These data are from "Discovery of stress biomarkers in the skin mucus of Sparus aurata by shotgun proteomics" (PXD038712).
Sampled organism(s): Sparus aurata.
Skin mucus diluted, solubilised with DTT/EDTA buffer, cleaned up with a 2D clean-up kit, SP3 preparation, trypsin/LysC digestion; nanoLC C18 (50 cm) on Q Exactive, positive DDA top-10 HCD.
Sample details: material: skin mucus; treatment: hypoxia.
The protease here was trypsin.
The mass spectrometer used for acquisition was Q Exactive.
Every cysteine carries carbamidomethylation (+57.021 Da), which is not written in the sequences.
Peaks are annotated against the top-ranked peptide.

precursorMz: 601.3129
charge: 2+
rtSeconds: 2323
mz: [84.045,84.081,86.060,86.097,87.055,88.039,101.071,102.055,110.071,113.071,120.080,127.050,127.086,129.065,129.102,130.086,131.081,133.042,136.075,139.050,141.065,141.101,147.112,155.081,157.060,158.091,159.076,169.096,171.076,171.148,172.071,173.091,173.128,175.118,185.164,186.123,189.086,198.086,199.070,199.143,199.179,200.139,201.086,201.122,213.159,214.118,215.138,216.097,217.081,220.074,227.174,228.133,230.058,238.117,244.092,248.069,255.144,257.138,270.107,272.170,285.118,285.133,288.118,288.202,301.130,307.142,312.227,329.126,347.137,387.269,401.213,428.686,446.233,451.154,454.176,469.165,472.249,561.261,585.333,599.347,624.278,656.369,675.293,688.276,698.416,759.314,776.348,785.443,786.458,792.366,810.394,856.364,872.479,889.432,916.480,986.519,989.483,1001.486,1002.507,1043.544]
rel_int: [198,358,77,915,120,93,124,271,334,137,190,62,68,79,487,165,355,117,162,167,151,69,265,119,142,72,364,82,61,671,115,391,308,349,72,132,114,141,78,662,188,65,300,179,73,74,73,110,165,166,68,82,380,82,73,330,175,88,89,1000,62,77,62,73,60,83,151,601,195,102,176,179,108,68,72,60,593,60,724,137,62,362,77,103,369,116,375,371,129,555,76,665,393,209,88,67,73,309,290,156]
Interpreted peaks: 84.045 -> imm(E-H2O), 86.097 -> imm(L/I), 87.055 -> imm(N), 102.055 -> imm(E), 131.081 -> a2, 141.065 -> b2-H2O, 158.091 -> y1-NH3, 159.076 -> b2, 175.118 -> y1, 198.086 -> b3-H2O, 216.097 -> b3, 255.144 -> y2-NH3, 272.170 -> y2, 401.213 -> y3, 472.249 -> y4, 585.333 -> y5, 698.416 -> y6, 785.443 -> y7, 872.479 -> y8, 986.519 -> y9, 1043.544 -> y10
Proposed peptides:
1. GTGNSSLLAEPR | almost certain, 99%
Modified residues: none | Formula: C49H84N16O19 | Precursor error: +1.1 ppm | Matched intensity: 34% | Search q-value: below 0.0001 | Source protein: Conserved oligomeric Golgi complex subunit 7 (COG7, A0A671WGS4) | Taxon: Sparus aurata | Residues the ladder does not order: G1-T2